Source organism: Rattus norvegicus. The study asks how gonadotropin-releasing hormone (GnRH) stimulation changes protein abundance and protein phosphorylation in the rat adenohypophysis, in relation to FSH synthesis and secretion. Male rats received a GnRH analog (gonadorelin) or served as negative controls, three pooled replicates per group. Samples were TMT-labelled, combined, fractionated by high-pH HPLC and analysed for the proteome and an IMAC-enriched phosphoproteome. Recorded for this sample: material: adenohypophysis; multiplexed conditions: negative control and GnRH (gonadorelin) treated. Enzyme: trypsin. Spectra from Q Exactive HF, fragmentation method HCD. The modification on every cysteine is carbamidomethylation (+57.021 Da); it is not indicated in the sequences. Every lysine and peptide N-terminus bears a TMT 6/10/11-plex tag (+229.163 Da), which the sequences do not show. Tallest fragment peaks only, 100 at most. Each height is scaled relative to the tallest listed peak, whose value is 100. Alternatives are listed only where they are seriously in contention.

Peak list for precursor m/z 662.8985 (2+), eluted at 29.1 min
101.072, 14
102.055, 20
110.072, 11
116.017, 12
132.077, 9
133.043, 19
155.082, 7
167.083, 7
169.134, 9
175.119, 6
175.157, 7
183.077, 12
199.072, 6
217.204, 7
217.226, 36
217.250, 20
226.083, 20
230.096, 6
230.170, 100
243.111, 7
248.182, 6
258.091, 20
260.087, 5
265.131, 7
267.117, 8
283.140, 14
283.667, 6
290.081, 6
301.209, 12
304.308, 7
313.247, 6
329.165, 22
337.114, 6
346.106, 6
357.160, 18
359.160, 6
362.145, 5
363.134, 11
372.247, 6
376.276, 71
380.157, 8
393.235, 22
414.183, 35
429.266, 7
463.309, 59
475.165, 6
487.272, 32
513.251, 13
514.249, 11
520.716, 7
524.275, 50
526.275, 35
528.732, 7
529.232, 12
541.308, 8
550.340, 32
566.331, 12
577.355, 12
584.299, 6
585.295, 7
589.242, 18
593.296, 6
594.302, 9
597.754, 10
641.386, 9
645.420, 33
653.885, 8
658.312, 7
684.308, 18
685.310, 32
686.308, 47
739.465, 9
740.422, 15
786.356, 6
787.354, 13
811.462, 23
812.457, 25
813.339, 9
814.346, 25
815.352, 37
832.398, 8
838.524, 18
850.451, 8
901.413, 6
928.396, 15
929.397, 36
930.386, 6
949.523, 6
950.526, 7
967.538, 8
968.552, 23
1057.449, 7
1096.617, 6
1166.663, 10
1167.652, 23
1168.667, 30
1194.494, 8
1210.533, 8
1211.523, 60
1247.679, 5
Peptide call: AADVTYVK (probable, 90%)
Precursor error: +1.5 ppm; Matched intensity: 17%; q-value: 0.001; Protein: Desmoglein 2 (Dsg2, A0A8I6AG90); Location: 429-436; Organism: Rattus norvegicus
Marked peaks: 230.170 [whole tag] | 301.209 [b1+] | 372.247 [b2+] | 376.276 [y1+] | 487.272 [b3+] | 653.885 [p-H2O++] | 739.465 [y4+] | 838.524 [y5+] | 850.451 [b6+] | 949.523 [b7+] | 950.526 [b7+ iso1]